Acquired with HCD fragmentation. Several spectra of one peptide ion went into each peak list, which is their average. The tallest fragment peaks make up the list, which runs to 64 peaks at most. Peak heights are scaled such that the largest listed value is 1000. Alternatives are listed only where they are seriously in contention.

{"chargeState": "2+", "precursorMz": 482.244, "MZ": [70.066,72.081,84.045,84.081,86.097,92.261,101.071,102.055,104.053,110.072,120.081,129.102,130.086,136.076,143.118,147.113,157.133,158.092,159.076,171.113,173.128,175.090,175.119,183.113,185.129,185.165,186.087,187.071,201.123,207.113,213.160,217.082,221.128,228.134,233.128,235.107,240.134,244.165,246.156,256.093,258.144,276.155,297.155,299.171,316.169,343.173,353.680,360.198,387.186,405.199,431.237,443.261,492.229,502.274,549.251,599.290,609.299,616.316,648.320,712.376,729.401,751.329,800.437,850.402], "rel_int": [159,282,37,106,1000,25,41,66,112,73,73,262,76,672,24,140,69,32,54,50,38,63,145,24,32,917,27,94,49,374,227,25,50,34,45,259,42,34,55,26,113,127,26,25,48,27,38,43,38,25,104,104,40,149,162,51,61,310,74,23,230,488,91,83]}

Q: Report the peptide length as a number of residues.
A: Peptide length = 9 residues.

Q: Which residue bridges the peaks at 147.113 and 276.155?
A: The spacing comes out at 129.042. That corresponds to glutamate (E), residue mass 129.043.

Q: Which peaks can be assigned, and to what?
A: y1 +K (147.113), y2 +E (276.155), y3 +E (405.199), y4 +S (492.229), y5 +G (549.251), y6 +V (648.320), y7 +C (751.329), y8 +V (850.402), b2 +LV (213.160), b3 +C (316.169), y1-H2O (129.102), y1-NH3 (130.086), y2-H2O (258.144), y3-H2O (387.186), a2 (185.165), internal SE (217.082), imm(V) (72.081), imm(E-H2O) (84.045), imm(K-NH3) (84.081), imm(L/I) (86.097), imm(E) (102.055)

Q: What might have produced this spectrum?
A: LVCVGSEEK (confidence 99%)